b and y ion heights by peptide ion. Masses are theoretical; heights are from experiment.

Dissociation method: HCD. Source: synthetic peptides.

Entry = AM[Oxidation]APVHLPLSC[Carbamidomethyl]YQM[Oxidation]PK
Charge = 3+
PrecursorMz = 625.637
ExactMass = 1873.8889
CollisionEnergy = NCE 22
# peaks
| 1139.522 | 145 | "y9";
| 1042.470 | 11 | "y8";
| 1033.550 | 30 | "b10";
| 946.518 | 46 | "b9";
| 929.386 | 148 | "y7";
| 902.433 | 13 | "y15++";
| 842.354 | 72 | "y6";
| 828.915 | 999 | "y14++";
| 816.373 | 41 | "b14++";
| 793.397 | 489 | "y13++";
| 744.871 | 12 | "y12++";
| 742.855 | 11 | "b13++";
| 736.381 | 98 | "b7";
| 695.336 | 39 | "y11++";
| 682.323 | 92 | "y5";
| 678.826 | 13 | "b12++";
| 626.807 | 58 | "y10++";
| 623.297 | 46 | "b6";
| 597.294 | 49 | "b11++";
| 570.265 | 248 | "y9++";
| 519.260 | 55 | "y4";
| 517.279 | 40 | "b10++";
| 473.763 | 82 | "b9++";
| 465.196 | 84 | "y7++";
| 421.680 | 54 | "y6++";
| 417.221 | 50 | "b8++";
| 391.201 | 12 | "y3";
| 368.694 | 101 | "b7++";
| 341.665 | 8 | "y5++";
| 312.152 | 50 | "b6++";
| 290.117 | 110 | "b3";
| 244.166 | 35 | "y2";
| 219.080 | 233 | "b2"
//

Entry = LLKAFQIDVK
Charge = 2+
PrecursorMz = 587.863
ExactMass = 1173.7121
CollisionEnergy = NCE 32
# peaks
| 1061.635 | 67 | "y9";
| 1028.614 | 21 | "b9";
| 948.551 | 660 | "y8";
| 929.545 | 204 | "b8";
| 820.456 | 999 | "y7";
| 749.419 | 449 | "y6";
| 701.434 | 72 | "b6";
| 602.351 | 137 | "y5";
| 573.376 | 62 | "b5";
| 531.321 | 232 | "y9++";
| 474.779 | 830 | "y8++";
| 474.292 | 122 | "y4";
| 465.276 | 24 | "b8++";
| 426.307 | 267 | "b4";
| 361.208 | 166 | "y3";
| 355.270 | 47 | "b3";
| 351.221 | 15 | "b6++";
| 246.181 | 928 | "y2";
| 227.175 | 199 | "b2";
| 147.113 | 355 | "y1"
//

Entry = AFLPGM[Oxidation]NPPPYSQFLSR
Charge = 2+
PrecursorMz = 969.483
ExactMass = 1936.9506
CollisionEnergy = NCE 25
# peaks
| 1763.846 | 1 | "b16";
| 1676.814 | 2 | "b15";
| 1606.768 | 36 | "y14";
| 1563.730 | 1 | "b14";
| 1509.715 | 8 | "y13";
| 1452.694 | 4 | "y12";
| 1416.662 | 1 | "b13";
| 1305.659 | 47 | "y11";
| 1288.603 | 3 | "b12";
| 1201.571 | 4 | "b11";
| 1191.616 | 233 | "y10";
| 1094.563 | 73 | "y9";
| 997.510 | 16 | "y8";
| 941.455 | 4 | "b9";
| 933.964 | 2 | "y16++";
| 900.457 | 2 | "y7";
| 860.430 | 160 | "y15++";
| 844.402 | 13 | "b8";
| 803.888 | 999 | "y14++";
| 755.361 | 2 | "y13++";
| 747.349 | 62 | "b7";
| 737.394 | 19 | "y6";
| 726.851 | 6 | "y12++";
| 653.333 | 3 | "y11++";
| 650.362 | 9 | "y5";
| 633.307 | 22 | "b6";
| 596.311 | 50 | "y10++";
| 547.785 | 3 | "y9++";
| 522.303 | 11 | "y4";
| 499.259 | 1 | "y8++";
| 486.271 | 3 | "b5";
| 429.250 | 3 | "b4";
| 375.235 | 10 | "y3";
| 332.197 | 15 | "b3";
| 262.151 | 14 | "y2";
| 219.113 | 40 | "b2";
| 175.119 | 7 | "y1"
//

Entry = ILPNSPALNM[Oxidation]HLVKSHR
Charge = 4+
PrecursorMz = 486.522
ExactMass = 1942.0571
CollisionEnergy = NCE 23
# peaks
| 810.425 | 44 | "y14++";
| 753.404 | 119 | "y13++";
| 709.888 | 132 | "y12++";
| 661.362 | 21 | "y11++";
| 659.353 | 8 | "b12++";
| 625.843 | 31 | "y10++";
| 610.665 | 61 | "y16+++";
| 572.970 | 999 | "y15+++";
| 569.301 | 47 | "y9++";
| 527.305 | 10 | "y4";
| 502.605 | 31 | "y13+++";
| 473.594 | 35 | "y12+++";
| 399.210 | 8 | "y3";
| 227.175 | 148 | "b2";
| 175.119 | 17 | "y1"
//

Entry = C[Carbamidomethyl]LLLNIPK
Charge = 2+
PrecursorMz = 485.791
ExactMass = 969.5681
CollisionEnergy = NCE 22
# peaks
| 824.470 | 9 | "b7";
| 810.545 | 62 | "y7";
| 727.417 | 135 | "b6";
| 697.461 | 999 | "y6";
| 614.333 | 58 | "b5";
| 584.377 | 392 | "y5";
| 500.290 | 31 | "b4";
| 471.293 | 152 | "y4";
| 405.776 | 7 | "y7++";
| 387.206 | 224 | "b3";
| 357.250 | 48 | "y3";
| 349.234 | 33 | "y6++";
| 274.122 | 523 | "b2";
| 244.166 | 389 | "y2";
| 147.113 | 49 | "y1"
//

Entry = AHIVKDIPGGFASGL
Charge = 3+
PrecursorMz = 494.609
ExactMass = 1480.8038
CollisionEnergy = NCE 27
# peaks
| 1206.663 | 5 | "b12";
| 1135.626 | 30 | "b11";
| 988.557 | 54 | "b10";
| 931.536 | 13 | "b9";
| 777.462 | 145 | "b7";
| 705.357 | 30 | "y8";
| 675.862 | 122 | "b14++";
| 664.378 | 65 | "b6";
| 647.351 | 143 | "b13++";
| 603.835 | 378 | "b12++";
| 580.819 | 11 | "y12++";
| 568.317 | 517 | "b11++";
| 549.351 | 13 | "b5";
| 494.782 | 204 | "b10++";
| 466.272 | 18 | "b9++";
| 437.761 | 25 | "b8++";
| 421.256 | 140 | "b4";
| 389.235 | 75 | "b7++";
| 347.193 | 15 | "y4";
| 332.692 | 27 | "b6++";
| 322.187 | 358 | "b3";
| 276.155 | 170 | "y3";
| 209.103 | 608 | "b2";
| 189.123 | 903 | "y2";
| 132.102 | 999 | "y1"
//

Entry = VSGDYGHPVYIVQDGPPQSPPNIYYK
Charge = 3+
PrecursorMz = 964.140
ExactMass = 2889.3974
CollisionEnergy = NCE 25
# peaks
| 1587.744 | 227 | "b15";
| 1530.722 | 95 | "b14";
| 1475.717 | 56 | "y13";
| 1415.695 | 80 | "b13";
| 1360.690 | 76 | "y12";
| 1303.668 | 125 | "y11";
| 1291.122 | 12 | "b24++";
| 1287.637 | 202 | "b12";
| 1209.590 | 61 | "b23++";
| 1206.615 | 362 | "y10";
| 1188.568 | 225 | "b11";
| 1109.563 | 46 | "y9";
| 1075.484 | 125 | "b10";
| 1047.500 | 13 | "b20++";
| 998.974 | 148 | "b19++";
| 981.504 | 356 | "y8";
| 955.458 | 95 | "b18++";
| 912.421 | 81 | "b9";
| 894.472 | 665 | "y7";
| 891.428 | 39 | "b17++";
| 851.925 | 44 | "y15++";
| 842.902 | 70 | "b16++";
| 813.353 | 13 | "b8";
| 802.391 | 83 | "y14++";
| 797.419 | 48 | "y6";
| 794.376 | 122 | "b15++";
| 765.865 | 45 | "b14++";
| 738.362 | 67 | "y13++";
| 716.300 | 145 | "b7";
| 708.351 | 45 | "b13++";
| 680.848 | 221 | "y12++";
| 652.338 | 999 | "y11++";
| 644.322 | 69 | "b12++";
| 603.811 | 49 | "y10++";
| 594.788 | 90 | "b11++";
| 586.324 | 30 | "y4";
| 538.246 | 37 | "b10++";
| 473.239 | 244 | "y3";
| 447.740 | 52 | "y7++";
| 359.156 | 12 | "b4";
| 310.176 | 160 | "y2";
| 187.108 | 15 | "b2";
| 147.113 | 92 | "y1"
//

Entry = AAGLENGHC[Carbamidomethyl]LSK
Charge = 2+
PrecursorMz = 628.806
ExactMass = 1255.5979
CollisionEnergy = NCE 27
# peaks
| 1185.568 | 19 | "y11";
| 1114.531 | 228 | "y10";
| 1110.500 | 92 | "b11";
| 1057.510 | 49 | "y9";
| 1023.468 | 157 | "b10";
| 944.425 | 690 | "y8";
| 910.384 | 84 | "b9";
| 815.383 | 481 | "y7";
| 750.353 | 88 | "b8";
| 701.340 | 246 | "y6";
| 644.318 | 98 | "y5";
| 613.294 | 16 | "b7";
| 593.288 | 381 | "y11++";
| 557.769 | 999 | "y10++";
| 556.273 | 24 | "b6";
| 529.258 | 179 | "y9++";
| 512.237 | 15 | "b10++";
| 507.260 | 191 | "y4";
| 472.716 | 107 | "y8++";
| 442.230 | 60 | "b5";
| 408.195 | 20 | "y7++";
| 347.229 | 73 | "y3";
| 313.187 | 140 | "b4";
| 234.145 | 225 | "y2";
| 200.103 | 275 | "b3";
| 147.113 | 92 | "y1";
| 143.081 | 103 | "b2"
//